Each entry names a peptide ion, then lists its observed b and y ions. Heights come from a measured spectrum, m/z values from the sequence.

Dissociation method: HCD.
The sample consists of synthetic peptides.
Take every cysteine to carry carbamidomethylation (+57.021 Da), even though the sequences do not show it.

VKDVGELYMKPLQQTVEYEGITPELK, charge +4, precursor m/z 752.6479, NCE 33
147.113=16 y1
228.171=12 b2
243.650=4 y4(2+)
260.197=29 y2
343.198=17 b3
442.266=8 b4
486.292=100 y4
499.287=5 b5
525.279=4 y9(2+)
577.643=7 b15(3+)
582.310=4 b10(2+)
587.340=51 y5
628.330=20 b6
687.378=5 b12(2+)
700.424=11 y6
741.414=27 b7
751.408=20 b13(2+)
757.445=81 y7
815.437=11 b14(2+)
865.961=11 b15(2+)
886.488=28 y8
904.477=19 b8
915.495=11 b16(2+)
980.016=16 b17(2+)
1035.518=16 b9
1049.551=20 y9
1163.613=6 b10
1178.594=20 y10

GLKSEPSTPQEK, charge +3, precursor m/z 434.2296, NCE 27
147.113=5 y1
171.113=10 b2
251.137=32 y4(2+)
258.145=7 b5(2+)
276.155=6 y2
299.208=3 b3
301.661=5 y5(2+)
306.671=10 b6(2+)
345.177=5 y6(2+)
350.187=2 b7(2+)
386.240=2 b4
393.703=10 y7(2+)
400.711=1 b8(2+)
404.214=5 y3
501.267=100 y4
515.282=47 b5
565.788=7 y10(2+)
602.314=25 y5
689.346=11 y6
699.367=9 b7
786.399=4 y7
800.415=3 b8
1002.474=1 y9

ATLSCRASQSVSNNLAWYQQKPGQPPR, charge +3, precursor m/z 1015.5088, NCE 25
175.119=7 y1
272.172=3 y2
369.224=52 y3
390.230=4 y7(2+)
454.259=4 y8(2+)
518.288=6 y9(2+)
599.820=12 y10(2+)
651.357=100 y6
689.340=4 b6
692.860=20 y11(2+)
728.378=12 y12(2+)
738.847=11 b14(2+)
779.452=20 y7
784.920=4 y13(2+)
795.389=18 b15(2+)
830.907=14 b16(2+)
847.409=4 b8
907.511=12 y8
923.947=12 b17(2+)
942.479=9 y16(2+)
975.468=11 b9
1005.479=11 b18(2+)
1035.569=25 y9
1062.500=7 b10
1069.508=9 b19(2+)
1133.537=8 b20(2+)
1161.568=20 b11
1197.585=10 b21(2+)
1198.633=34 y10
1248.600=5 b12
1338.651=22 b24(2+)
1362.643=6 b13
1384.712=20 y11
1455.749=16 y12
1476.686=5 b14
1589.770=8 b15
1660.807=18 b16
1846.886=6 b17

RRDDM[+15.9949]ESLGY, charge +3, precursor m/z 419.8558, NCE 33
182.081=100 y1
214.622=7 b3(2+)
239.103=33 y2
272.135=48 b4(2+)
313.210=4 b2
345.653=8 b5(2+)
410.174=28 b6(2+)
428.236=2 b3
453.690=53 b7(2+)
510.232=12 b8(2+)
538.743=19 b9(2+)
543.263=9 b4

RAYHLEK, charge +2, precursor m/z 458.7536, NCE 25
147.113=35 y1
264.638=14 b4(2+)
276.155=33 y2
321.180=25 b5(2+)
385.701=100 b6(2+)
389.239=14 y3
391.209=4 b3
526.298=3 y4
528.268=52 b4
641.352=52 b5
689.362=5 y5
760.399=2 y6
770.394=70 b6

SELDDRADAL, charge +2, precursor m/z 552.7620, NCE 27
132.102=19 y1
203.139=13 y2
217.082=66 b2
330.166=6 b3
444.725=11 y8(2+)
451.696=5 b8(2+)
487.215=6 b9(2+)
545.304=4 y5
660.331=14 y6
716.321=3 b6
775.358=56 y7
787.358=5 b7
888.442=100 y8
902.385=21 b8
973.422=26 b9

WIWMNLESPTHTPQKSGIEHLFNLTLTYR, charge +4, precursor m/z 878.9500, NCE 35
175.119=30 y1
300.171=92 b2
338.182=9 y2
439.230=16 y3
486.250=31 b3
552.314=13 y4
617.290=13 b4
639.354=34 y10(2+)
653.362=31 y5
703.875=7 y11(2+)
731.333=4 b5
752.403=6 y19(3+)
766.446=24 y6
788.928=6 y13(2+)
818.436=13 y21(3+)
832.444=13 y14(2+)
844.417=4 b6
847.447=23 y22(3+)
880.489=55 y7
890.461=14 y23(3+)
896.491=12 y15(2+)
928.156=13 y24(3+)
966.170=21 y25(3+)
1009.047=56 y17(2+)
1009.850=10 y26(3+)
1027.557=100 y8
1059.571=22 y18(2+)
1071.876=21 y27(3+)
1128.100=7 y19(2+)
1140.641=51 y9
1227.150=21 y21(2+)
1270.666=20 y22(2+)
1277.700=27 y10
1335.188=11 y23(2+)
1406.743=16 y11
1448.751=8 y25(2+)
1576.848=7 y13
1663.853=7 y28(2+)
1663.880=7 y14

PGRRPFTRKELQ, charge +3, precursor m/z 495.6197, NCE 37
147.076=100 y1
155.081=5 b2
234.146=37 b4(2+)
260.160=13 y2
467.284=6 b4
484.780=16 b8(2+)
548.828=12 b9(2+)
613.349=23 b10(2+)
669.891=13 b11(2+)
673.399=14 y5
694.399=9 y11(2+)
1018.568=29 y8

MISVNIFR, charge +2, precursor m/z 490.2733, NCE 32
175.119=5 y1
245.132=10 b2
322.187=3 y2
324.695=1 y5(2+)
332.164=3 b3
435.271=2 y3
549.314=12 y4
648.383=8 y5
735.415=100 y6
848.499=12 y7

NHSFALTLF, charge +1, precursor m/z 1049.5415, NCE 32
252.109=100 b2
339.141=43 b3
486.210=47 b4
557.247=94 b5
670.331=44 b6
771.378=23 b7

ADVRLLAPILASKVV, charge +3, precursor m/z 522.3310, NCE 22
118.086=8 y1
187.071=1 b2
217.155=3 y2
252.163=1 y5(2+)
278.166=1 b5(2+)
286.140=1 b3
308.705=24 y6(2+)
334.708=4 b6(2+)
345.250=4 y3
365.247=1 y7(2+)
370.227=16 b7(2+)
413.773=100 y8(2+)
418.753=94 b8(2+)
432.282=21 y4
442.241=1 b4
449.292=9 y9(2+)
475.295=27 b9(2+)
503.319=58 y5
531.837=31 b10(2+)
555.325=1 b5
567.356=9 b11(2+)
610.872=2 b12(2+)
616.403=57 y6
668.409=11 b6
674.919=6 b13(2+)
689.961=2 y13(2+)
724.453=23 b14(2+)
729.487=8 y7
739.446=64 b7
747.474=1 y14(2+)
826.540=8 y8
836.499=1 b8
897.577=1 y9
949.583=28 b9
1062.667=1 b10
1133.704=1 b11
1220.736=1 b12

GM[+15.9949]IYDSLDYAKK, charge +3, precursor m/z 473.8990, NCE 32
147.113=77 y1
205.064=83 b2
255.158=11 y4(2+)
275.208=54 y2
312.671=15 y5(2+)
318.148=15 b3
346.245=46 y3
412.729=10 y7(2+)
470.243=11 y8(2+)
509.308=65 y4
551.774=16 y9(2+)
608.316=9 y10(2+)
624.335=100 y5
737.419=19 y6
824.451=50 y7
939.478=73 y8
1102.542=33 y9

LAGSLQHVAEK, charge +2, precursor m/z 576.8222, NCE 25
147.113=16 y1
185.128=82 b2
242.150=7 b3
276.155=8 y2
329.182=10 b4
347.193=20 y3
356.193=1 y6(2+)
403.730=1 b8(2+)
412.735=2 y7(2+)
442.266=4 b5
446.261=11 y4
456.251=10 y8(2+)
484.762=100 y9(2+)
503.769=2 b10(2+)
520.280=76 y10(2+)
570.325=1 b6
583.320=27 y5
707.383=7 b7
711.378=24 y6
806.452=14 b8
824.462=18 y7
877.489=9 b9
911.495=8 y8
968.516=81 y9
1006.532=14 b10
1039.553=27 y10

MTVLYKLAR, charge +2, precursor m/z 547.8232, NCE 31
175.119=11 y1
233.095=34 b2
244.171=1 y4(2+)
246.156=7 y2
325.703=5 y5(2+)
332.164=20 b3
359.240=17 y3
382.245=20 y6(2+)
431.779=35 y7(2+)
445.248=6 b4
482.303=29 y8(2+)
487.335=35 y4
650.398=100 y5
763.482=98 y6
862.551=58 y7
963.599=28 y8